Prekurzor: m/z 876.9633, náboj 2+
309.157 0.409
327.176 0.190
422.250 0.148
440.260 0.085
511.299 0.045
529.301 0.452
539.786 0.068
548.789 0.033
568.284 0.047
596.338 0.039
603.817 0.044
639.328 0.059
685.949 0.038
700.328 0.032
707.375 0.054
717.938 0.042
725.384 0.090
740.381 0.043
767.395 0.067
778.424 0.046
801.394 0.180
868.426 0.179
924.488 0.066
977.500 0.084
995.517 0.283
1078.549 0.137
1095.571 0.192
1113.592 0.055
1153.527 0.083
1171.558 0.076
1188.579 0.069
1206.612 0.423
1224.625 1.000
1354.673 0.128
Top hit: EVKPAAEAQATQPGATIA
ID confidence: 0.90
Alternative assignments: none in contention
Elemental formula: C75H125N21O27
Calculated monoisotopic mass: 1751.9054 Da
Measured neutral mass: 1751.912 Da
Termini: one end was not made by the enzyme
Order taken from the database: E1-A6, A8-Q9, P13-A18
Fragment matches: b12 at 1224.625; y6 at 529.301; b12-H2O at 1206.612; b10 at 995.517; b11-H2O at 1078.549; b7 at 725.384; b10-H2O at 977.500; b11-H2O^2 at 539.786; b16-NH3^2 at 767.395; b9 at 924.488; b7-H2O at 707.375; b8-H2O at 778.424; b12-H2O^2 at 603.817; y8-H2O at 740.381; b6 at 596.338; b11^2 at 548.789

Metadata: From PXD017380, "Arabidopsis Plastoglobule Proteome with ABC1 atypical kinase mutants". Taxon: Arabidopsis thaliana. Sample conditions: strain: Col-0; time: 2.5 weeks growth; medium: soil, 16 hour photoperiod. The digesting enzyme was trypsin. Mass spectrometer used: Q Exactive.